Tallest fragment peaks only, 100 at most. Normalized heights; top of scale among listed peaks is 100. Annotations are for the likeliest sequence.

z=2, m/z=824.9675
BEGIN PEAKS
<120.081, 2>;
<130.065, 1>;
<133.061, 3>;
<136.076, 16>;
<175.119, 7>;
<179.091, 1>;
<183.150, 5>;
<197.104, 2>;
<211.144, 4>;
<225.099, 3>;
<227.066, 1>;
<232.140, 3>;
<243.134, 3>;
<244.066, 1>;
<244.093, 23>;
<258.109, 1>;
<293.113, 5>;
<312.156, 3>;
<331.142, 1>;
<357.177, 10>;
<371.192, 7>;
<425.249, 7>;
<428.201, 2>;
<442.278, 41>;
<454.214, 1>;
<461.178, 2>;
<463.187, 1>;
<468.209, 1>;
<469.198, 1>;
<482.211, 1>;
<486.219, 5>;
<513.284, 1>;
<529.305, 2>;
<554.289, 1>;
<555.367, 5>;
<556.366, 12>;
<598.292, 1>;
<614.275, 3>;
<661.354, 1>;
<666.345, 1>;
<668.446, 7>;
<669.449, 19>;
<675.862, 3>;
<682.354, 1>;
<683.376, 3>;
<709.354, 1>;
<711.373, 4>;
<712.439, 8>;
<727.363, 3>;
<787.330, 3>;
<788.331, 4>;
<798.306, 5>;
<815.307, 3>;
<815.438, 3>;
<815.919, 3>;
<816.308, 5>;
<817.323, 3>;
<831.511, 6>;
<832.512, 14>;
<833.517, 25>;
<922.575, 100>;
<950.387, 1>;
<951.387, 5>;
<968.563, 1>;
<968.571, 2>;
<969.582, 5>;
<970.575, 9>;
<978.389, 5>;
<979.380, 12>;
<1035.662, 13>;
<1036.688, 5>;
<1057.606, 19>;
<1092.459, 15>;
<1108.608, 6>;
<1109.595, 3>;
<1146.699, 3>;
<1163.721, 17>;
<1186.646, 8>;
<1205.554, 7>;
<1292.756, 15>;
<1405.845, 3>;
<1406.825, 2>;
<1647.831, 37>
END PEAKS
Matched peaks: 175.119 (y1 +R), 712.439 (y6), 922.575 (y8 +PL), 1035.662 (y9 +L), 1163.721 (y10 +Q), 1292.756 (y11 +E), 1405.845 (y12 +L), 244.093 (b2 +DQ), 357.177 (b3 +L), 486.219 (b4 +E), 614.275 (b5 +Q), 727.363 (b6 +L), 1146.699 (y10-NH3), 227.066 (b2-NH3), 468.209 (b4-H2O), 469.198 (b4-NH3), 709.354 (b6-H2O), 371.192 (int(QLE))
ID: DQLEQLPLPLVVER
How sure: very high, 99%
Calculated monoisotopic mass: 1647.9196 Da
Precursor error: +0.5 ppm
Cleavages seen: 7 of 13
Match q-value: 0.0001
Protein: Trafficking protein particle complex subunit 8 (LOC113496471, A0A7E5VT83)
Protein positions: 659-672
Species: Trichoplusia ni
Measured neutral mass: 1647.920 Da

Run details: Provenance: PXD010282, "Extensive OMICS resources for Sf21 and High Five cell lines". Species listed for the study: Spodoptera frugiperda and Trichoplusia ni. The sample: strain: High Five; material: cells; extract: tryptic peptides, high pH reversed-phase prefractionated; method: MaxQuant Andromeda peak list, HCD FTMS. The proteins had been digested by trypsin. Note that fragments of known charge are reported as if singly charged.